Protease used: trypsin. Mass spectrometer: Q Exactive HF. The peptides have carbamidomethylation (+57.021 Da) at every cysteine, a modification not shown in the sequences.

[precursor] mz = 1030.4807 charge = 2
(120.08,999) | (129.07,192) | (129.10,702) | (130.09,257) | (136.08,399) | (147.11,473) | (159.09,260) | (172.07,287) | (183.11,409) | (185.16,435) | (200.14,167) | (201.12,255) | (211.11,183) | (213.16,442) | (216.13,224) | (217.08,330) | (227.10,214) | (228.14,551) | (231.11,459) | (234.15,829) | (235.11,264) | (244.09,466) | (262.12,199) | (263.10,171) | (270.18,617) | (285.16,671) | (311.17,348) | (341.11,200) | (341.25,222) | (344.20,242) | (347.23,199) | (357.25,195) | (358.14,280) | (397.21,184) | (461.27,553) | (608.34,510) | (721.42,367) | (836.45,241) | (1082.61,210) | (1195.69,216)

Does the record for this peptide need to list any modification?
No modification to report.

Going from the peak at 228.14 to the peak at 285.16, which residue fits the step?
The two peaks differ by 57.02; this matches glycine (G), residue mass 57.02.

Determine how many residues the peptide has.
Number of residues: 18.

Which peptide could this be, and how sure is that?
INGADFSDFEQDLFNLSK
Reliability: very strong

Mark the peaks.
[(120.08, "immonium F"), (129.07, "internal GA"), (129.10, "y1-H2O"), (130.09, "y1-NH3"), (147.11, "y1"), (172.07, "internal NG"), (183.11, "internal LS-H2O"), (200.14, "a2"), (201.12, "internal LS"), (211.11, "b2-NH3"), (216.13, "y2-H2O"), (228.14, "b2"), (234.15, "y2"), (235.11, "internal FS"), (244.09, "internal QD"), (262.12, "internal FN"), (263.10, "internal DF"), (285.16, "b3"), (347.23, "y3"), (358.14, "internal NGAD"), (461.27, "y4"), (608.34, "y5"), (721.42, "y6"), (836.45, "y7")]

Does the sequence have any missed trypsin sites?
Missed sites: 0.

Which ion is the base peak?
The peak at m/z 120.08 is immonium F: the immonium ion of phenylalanine.

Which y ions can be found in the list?
y1, y2, y3, y4, y5, y6 and y7.

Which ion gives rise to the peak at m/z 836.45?
m/z 836.45 = y7; the last 7 residues (DLFNLSK), charge 1+.